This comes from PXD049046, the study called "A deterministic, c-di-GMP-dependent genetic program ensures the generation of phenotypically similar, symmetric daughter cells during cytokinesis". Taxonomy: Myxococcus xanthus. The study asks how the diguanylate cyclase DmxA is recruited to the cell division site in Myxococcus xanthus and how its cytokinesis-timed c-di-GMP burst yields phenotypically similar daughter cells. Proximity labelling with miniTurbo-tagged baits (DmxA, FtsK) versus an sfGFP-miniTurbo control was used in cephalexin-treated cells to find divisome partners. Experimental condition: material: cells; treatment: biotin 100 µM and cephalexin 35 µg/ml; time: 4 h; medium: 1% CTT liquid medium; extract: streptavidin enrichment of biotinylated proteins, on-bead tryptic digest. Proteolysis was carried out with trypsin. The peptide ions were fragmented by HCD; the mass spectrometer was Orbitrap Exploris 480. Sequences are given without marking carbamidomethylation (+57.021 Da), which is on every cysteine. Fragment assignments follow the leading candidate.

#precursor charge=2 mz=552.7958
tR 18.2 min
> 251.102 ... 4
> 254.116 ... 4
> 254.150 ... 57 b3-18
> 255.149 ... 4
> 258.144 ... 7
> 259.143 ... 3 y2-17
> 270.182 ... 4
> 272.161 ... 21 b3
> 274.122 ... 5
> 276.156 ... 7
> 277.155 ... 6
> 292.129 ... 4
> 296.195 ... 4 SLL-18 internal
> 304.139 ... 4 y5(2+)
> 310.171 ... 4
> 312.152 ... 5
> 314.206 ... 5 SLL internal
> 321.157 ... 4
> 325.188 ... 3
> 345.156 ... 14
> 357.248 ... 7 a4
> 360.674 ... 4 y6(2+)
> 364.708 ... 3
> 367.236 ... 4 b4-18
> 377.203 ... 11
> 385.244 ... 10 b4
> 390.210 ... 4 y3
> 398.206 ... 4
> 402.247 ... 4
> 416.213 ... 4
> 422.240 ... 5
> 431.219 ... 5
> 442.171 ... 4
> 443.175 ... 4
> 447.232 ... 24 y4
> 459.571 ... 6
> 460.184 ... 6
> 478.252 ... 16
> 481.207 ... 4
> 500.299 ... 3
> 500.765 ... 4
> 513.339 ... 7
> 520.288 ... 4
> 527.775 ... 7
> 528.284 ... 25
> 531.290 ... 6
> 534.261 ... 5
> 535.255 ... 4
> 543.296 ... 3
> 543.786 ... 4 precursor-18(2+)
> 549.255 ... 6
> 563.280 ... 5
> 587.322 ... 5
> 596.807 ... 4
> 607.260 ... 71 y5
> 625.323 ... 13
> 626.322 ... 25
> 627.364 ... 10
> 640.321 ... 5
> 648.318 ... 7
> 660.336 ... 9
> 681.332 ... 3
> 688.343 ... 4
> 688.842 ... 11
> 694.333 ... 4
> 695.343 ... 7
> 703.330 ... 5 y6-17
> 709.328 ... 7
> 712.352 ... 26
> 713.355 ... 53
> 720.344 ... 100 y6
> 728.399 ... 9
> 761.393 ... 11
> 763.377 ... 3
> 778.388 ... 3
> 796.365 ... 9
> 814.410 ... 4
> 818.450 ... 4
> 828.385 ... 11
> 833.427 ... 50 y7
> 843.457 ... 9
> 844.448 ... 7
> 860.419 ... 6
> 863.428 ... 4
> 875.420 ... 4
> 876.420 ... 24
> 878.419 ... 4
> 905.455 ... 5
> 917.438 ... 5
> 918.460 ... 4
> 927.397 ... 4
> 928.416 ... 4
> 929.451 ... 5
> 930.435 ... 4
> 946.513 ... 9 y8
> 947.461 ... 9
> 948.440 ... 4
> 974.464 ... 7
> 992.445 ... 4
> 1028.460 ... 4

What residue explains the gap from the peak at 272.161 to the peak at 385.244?
Between the peaks lies a gap of 113.083, matching leucine or isoleucine (L/I), for which the residue mass is 113.084.

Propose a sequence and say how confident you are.
ASLLLCGNTR, probability 99%
Apparently also in the isolation window: EGGFSFTTEK (2+), giving y2 276.156, y3 377.203, y4 478.252, y5 625.323, y6 712.352